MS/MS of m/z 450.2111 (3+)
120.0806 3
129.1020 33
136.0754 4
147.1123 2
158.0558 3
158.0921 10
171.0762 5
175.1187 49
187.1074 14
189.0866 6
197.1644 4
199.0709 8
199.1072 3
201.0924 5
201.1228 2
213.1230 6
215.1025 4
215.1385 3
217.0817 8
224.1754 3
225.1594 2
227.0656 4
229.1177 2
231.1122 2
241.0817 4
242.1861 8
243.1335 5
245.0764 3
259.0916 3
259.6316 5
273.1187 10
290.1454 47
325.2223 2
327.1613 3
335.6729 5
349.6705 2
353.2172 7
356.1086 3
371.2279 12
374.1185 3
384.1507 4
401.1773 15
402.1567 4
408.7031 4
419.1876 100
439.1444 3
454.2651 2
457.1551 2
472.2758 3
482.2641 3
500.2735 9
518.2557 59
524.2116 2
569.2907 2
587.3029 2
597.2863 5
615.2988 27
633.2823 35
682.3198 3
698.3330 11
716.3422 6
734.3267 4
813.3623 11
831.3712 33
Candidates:
1) KLEEDTDVEDR: 99%
Modified residues: none
Theoretical neutral mass: 1347.6154 Da
Mass error: -2.9 ppm
Share of listed intensity explained: 85%
Cleavages seen: 9 of 10
From protein: Uncharacterized protein (AXG93_4751s1080, A0A176VFI2)
Precursor neutral mass: 1347.611 Da
Order taken from the database: K1-L2
Annotated peaks: 158.0921 is y1-NH3, 175.1187 is y1, 187.1074 is DV-CO internal, 189.0866 is DT-CO internal, 199.0709 is DT-H2O internal, 201.0924 is y3-H2O++, 201.1228 is VE-CO internal, 215.1025 is DV internal, 215.1385 is LE-CO internal, 217.0817 is DT internal, 224.1754 is b2-H2O, 225.1594 is b2-NH3, 227.0656 is ED-H2O internal, 229.1177 is VE internal, 241.0817 is EE-H2O internal, 242.1861 is b2, 243.1335 is LE internal, 245.0764 is ED internal, 259.0916 is EE internal, 259.6316 is y4++, 273.1187 is y2-NH3, 290.1454 is y2, 349.6705 is b6-H2O++, 353.2172 is b3-H2O, 356.1086 is EED-H2O internal, 371.2279 is b3, 374.1185 is EED internal, 401.1773 is y3-H2O, 402.1567 is y3-NH3, 419.1876 is y3, 472.2758 is a4, 482.2641 is b4-H2O, 500.2735 is b4, 518.2557 is y4, 587.3029 is a5, 597.2863 is b5-H2O, 615.2988 is b5, 633.2823 is y5, 698.3330 is b6-H2O, 716.3422 is b6, 734.3267 is y6, 813.3623 is b7-H2O, 831.3712 is b7

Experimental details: Sample from Marchantia polymorpha. Proteins were cut into peptides with trypsin. Spectra from Orbitrap Exploris 480, fragmentation method HCD.